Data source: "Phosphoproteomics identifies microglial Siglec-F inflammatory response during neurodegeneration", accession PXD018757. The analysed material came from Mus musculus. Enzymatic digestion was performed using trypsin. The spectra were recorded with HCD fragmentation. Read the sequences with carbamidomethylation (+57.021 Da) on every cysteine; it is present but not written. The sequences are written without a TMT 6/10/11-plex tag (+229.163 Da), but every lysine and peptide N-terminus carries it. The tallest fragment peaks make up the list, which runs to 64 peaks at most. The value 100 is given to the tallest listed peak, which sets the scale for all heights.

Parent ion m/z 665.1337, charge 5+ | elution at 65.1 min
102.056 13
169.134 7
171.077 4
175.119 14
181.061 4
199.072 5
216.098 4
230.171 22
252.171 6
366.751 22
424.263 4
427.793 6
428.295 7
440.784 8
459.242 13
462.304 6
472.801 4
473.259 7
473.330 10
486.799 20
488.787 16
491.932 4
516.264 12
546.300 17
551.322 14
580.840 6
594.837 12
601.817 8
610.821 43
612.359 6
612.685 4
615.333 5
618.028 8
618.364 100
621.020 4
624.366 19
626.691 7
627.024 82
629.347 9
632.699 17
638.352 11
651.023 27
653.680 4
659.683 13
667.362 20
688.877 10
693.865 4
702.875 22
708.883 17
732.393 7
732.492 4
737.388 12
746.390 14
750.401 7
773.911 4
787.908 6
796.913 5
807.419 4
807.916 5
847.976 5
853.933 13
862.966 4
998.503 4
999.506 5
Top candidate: NDGVKESSESTNTT(+79.97)IEDEDTKVR
Reliability: 0.70
Other candidates: NDGVKESSESTNT(+79.97)TIEDEDTKVR (prob. 0.10); NDGVKESSES(+79.97)TNTTIEDEDTKVR (prob. 0.10); NDGVKESSEST(+79.97)NTTIEDEDTKVR (prob. 0.05)
Source protein: Calcium/calmodulin-dependent protein kinase type II subunit alpha (Camk2a, P11798)
Protein positions: 324-346
Assigned peaks, assuming the first:
102.06  E immonium
175.12  y1
216.10  int TN
230.17  intact tag
366.75  y4^2
424.26  y5^2
459.24  b2
486.80  b5^2
488.79  y6^2
516.26  b3
546.30  y7^2
551.32  b6^2
594.84  b7^2
601.82  y8-18^2
610.82  y8^2
615.33  b4
629.35  b8-18^2
638.35  b8^2
667.36  y9^2
693.87  b9-18^2
702.88  b9^2
708.88  y10-98^2
732.49  y4
737.39  b10-18^2
746.39  b10^2
787.91  b11-18^2
796.91  b11^2
853.93  b12^2